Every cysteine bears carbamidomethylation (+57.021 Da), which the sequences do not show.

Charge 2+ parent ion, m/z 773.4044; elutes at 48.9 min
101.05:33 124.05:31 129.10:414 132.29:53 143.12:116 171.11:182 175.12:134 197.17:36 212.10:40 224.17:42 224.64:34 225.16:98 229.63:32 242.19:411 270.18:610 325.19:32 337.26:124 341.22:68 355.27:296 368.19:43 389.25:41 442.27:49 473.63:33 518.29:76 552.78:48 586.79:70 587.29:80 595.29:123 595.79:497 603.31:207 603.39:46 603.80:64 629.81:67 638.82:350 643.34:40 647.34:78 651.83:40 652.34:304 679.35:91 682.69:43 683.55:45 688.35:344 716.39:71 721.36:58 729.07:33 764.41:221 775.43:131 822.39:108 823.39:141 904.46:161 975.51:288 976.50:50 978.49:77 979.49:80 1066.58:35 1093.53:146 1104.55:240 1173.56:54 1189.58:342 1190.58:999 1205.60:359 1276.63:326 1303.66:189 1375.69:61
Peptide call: GLVATEAEKEETLR
Certainty: high
Could also be: none
Molecular formula: C65H112N18O25
Error: -6.7 ppm
Bond coverage: 12 of 13
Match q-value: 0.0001
Neutral mass: 1544.794 Da
Order not shown by the fragments: G1-L2
Labelled peaks: 175.12 = y1 +R; 389.25 = y3 +TL; 518.29 = y4 +E; 647.34 = y5 +E; 775.43 = y6 +K; 904.46 = y7 +E; 975.51 = y8 +A; 1104.55 = y9 +E; 552.78 = y9++; 1205.60 = y10 +T; 603.31 = y10++; 1276.63 = y11 +A; 638.82 = y11++; 1375.69 = y12 +V; 688.35 = y12++; 171.11 = b2 +GL; 270.18 = b3 +V; 341.22 = b4 +A; 442.27 = b5 +T; 629.81 = b12++; 679.35 = y12-H2O++; 143.12 = a2; 242.19 = a3; 764.41 = p-H2O++

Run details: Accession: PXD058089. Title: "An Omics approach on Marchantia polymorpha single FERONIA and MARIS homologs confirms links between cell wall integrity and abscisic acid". Sample from Marchantia polymorpha. Experimental condition: run type: fraction series; material: thallus with rhizoids; pooled conditions: Tak-1, Tak-2, Mpfer-1, Mpmri-1; extract: strong cation exchange fractionation; fraction: SCX fraction 8. Proteins were cut into peptides with trypsin. Instrument = Q Exactive Plus; fragmentation = HCD.